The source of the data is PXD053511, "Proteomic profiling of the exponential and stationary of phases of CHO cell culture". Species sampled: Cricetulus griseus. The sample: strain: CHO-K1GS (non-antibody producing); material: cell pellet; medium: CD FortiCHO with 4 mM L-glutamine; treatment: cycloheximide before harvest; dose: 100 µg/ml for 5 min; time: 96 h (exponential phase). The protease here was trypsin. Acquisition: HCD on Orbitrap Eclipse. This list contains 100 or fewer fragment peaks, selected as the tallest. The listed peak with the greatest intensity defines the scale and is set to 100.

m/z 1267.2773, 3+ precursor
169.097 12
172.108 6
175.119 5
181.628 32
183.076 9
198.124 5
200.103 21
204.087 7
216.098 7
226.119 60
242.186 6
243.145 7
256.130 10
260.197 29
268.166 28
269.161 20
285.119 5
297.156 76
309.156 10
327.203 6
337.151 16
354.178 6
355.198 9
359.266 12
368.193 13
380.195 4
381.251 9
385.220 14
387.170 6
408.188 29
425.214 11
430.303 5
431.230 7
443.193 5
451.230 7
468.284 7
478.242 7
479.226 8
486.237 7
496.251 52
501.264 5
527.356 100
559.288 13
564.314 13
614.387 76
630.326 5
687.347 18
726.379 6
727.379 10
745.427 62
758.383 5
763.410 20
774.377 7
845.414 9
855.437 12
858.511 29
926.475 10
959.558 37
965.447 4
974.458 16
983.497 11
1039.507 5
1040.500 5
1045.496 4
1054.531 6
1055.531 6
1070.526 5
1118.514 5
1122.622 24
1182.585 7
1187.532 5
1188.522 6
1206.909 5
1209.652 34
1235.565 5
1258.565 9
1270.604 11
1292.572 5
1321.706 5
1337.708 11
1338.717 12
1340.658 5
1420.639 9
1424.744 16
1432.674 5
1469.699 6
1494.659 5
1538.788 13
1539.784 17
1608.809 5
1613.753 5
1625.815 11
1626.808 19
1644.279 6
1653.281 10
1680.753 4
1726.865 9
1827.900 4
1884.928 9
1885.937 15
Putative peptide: AQPGAAPGLYQQSAEGSSSQGTTSNSQSYTIMSPAVLK
Match confidence: 0.99
PTMs: none
Calculated monoisotopic mass: 3798.8007 Da
Precursor mass error: +2.5 ppm
Matched intensity: 76%
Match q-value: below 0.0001
Residues whose order the peaks leave open: A1-Q2, P7-L9, S13-A14, G16-S17, S18-Q20, L37-K38
Annotation: 260.20 = y2, 359.27 = y3, 430.30 = y4, 527.36 = y5, 614.39 = y6, 745.43 = y7, 858.51 = y8, 959.56 = y9, 1122.62 = y10, 1209.65 = y11, 1337.71 = y12, 1424.74 = y13, 1538.79 = y14, 1625.82 = y15, 1726.87 = y16, 1827.90 = y17, 1884.93 = y18, 200.10 = b2, 297.16 = b3, 354.18 = b4, 425.21 = b5, 496.25 = b6, 763.41 = b9, 926.48 = b10, 1054.53 = b11, 1182.59 = b12, 1340.66 = b14, 1469.70 = b15, 1613.75 = b17, 242.19 = y2-H2O, 1644.28 = y32-NH3++, 183.08 = b2-NH3, 337.15 = b4-NH3, 408.19 = b5-NH3, 478.24 = b6-H2O, 479.23 = b6-NH3, 172.11 = a2, 269.16 = a3, 169.10 = int(AP), 198.12 = int(QP-CO), 216.10 = int(QS), 226.12 = int(QP), 256.13 = int(SPA), 268.17 = int(PGL), 355.20 = int(SPAV), 381.25 = int(PAVL), 387.17 = int(MSPA), 431.23 = int(PGLY), 451.23 = int(PGAAPG), 559.29 = int(PGLYQ), 687.35 = int(PGLYQQ), 1055.53 = b11 isotope, 1338.72 = y12 isotope, 1539.78 = y14 isotope, 1626.81 = y15 isotope, 1885.94 = y18 isotope